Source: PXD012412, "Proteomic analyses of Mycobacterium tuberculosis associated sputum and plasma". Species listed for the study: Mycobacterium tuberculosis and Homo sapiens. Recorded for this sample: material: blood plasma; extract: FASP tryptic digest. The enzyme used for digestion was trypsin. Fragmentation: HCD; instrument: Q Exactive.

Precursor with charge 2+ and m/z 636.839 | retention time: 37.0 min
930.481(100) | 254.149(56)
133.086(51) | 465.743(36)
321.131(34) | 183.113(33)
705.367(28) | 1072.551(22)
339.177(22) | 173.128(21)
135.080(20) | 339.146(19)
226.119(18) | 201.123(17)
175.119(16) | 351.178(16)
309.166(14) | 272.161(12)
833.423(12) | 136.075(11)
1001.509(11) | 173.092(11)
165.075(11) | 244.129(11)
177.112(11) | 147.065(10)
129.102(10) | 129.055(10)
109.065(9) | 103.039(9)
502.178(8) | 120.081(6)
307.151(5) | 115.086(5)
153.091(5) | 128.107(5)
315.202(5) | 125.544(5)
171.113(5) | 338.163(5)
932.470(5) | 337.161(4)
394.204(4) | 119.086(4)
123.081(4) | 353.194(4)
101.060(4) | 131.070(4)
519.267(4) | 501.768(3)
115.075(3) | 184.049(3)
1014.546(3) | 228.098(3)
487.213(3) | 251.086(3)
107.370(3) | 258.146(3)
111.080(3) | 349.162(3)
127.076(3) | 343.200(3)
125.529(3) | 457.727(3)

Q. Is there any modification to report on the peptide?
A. Modified: yes (carbamidomethylation on C9).

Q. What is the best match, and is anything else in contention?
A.
- VTAAPQSVC[Carbamidomethyl]ALR	99%

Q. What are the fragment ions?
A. 173.092 -> int. TA; 173.128 -> a2; 175.119 -> y1; 183.113 -> b2-18; 201.123 -> b2; 226.119 -> int. PQ; 244.129 -> int. TAA; 254.149 -> b3-18; 272.161 -> b3; 315.202 -> a4; 343.200 -> b4; 353.194 -> y6(2+); 465.743 -> y8(2+); 519.267 -> y4; 705.367 -> y6; 833.423 -> y7; 930.481 -> y8; 1001.509 -> y9; 1072.551 -> y10

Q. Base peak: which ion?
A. m/z 930.481 is assigned as y8, that is, the last 8 residues (PQSVCALR), charge 1+.

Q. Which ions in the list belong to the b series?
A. b2, b3 and b4.

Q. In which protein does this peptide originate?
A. Alpha-2-macroglobulin (A2M, P01023, Homo sapiens), residues 587 to 598.